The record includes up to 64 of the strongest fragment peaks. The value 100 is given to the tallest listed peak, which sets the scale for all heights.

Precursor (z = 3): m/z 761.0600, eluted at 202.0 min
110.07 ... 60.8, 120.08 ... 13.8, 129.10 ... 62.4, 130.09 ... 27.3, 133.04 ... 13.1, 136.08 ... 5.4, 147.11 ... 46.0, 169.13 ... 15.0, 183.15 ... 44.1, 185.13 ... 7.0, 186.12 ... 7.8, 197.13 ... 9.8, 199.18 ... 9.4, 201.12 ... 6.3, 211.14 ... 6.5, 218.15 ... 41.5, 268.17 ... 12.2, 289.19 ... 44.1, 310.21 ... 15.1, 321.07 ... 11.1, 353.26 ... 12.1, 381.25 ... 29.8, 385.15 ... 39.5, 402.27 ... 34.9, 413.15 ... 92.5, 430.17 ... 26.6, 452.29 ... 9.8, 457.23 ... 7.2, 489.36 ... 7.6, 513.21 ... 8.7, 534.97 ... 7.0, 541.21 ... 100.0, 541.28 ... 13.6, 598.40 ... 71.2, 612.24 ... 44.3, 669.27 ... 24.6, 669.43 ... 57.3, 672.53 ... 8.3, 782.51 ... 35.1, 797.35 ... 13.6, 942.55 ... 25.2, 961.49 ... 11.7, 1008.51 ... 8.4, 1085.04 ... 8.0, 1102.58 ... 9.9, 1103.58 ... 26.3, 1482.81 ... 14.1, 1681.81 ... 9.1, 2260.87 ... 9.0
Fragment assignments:
147.11  y1
218.15  y2
289.19  y3
402.27  y4
598.40  y6
669.43  y7
782.51  y8
942.55  y9
1102.58  y10
1482.81  y14
1008.51  b9
129.10  y1-H2O
130.09  y1-NH3
201.12  y2-NH3
169.13  internal PV-CO
183.15  internal PI-CO
185.13  internal IA
186.12  internal GK
197.13  internal PV
211.14  internal PI
268.17  internal PIG
310.21  internal PVL
321.07  internal C[Carbamidomethyl]C[Carbamidomethyl]
381.25  internal PIGL
541.28  internal PIGLC[Carbamidomethyl]
110.07  imm(H)
120.08  imm(F)
133.04  imm(C(cam))
1103.58  y10 13C
Assignment: EFHQAGKPIGLC[Carbamidomethyl]C[Carbamidomethyl]IAPVLAAK via the M+1 peak, probability 45%; alternatively EFHQ[Deamidated]AGKPIGLC[Carbamidomethyl]C[Carbamidomethyl]IAPVLAAK, probability 45%
Species: Homo sapiens

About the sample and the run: Sampled organism(s): Homo sapiens. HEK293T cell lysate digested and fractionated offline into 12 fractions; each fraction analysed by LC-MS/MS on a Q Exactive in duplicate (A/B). Sample conditions: strain: HEK293T; material: cells; method: Q Exactive, data-dependent MS/MS. Peptides were produced with trypsin as the protease. Fragment ions were generated by HCD.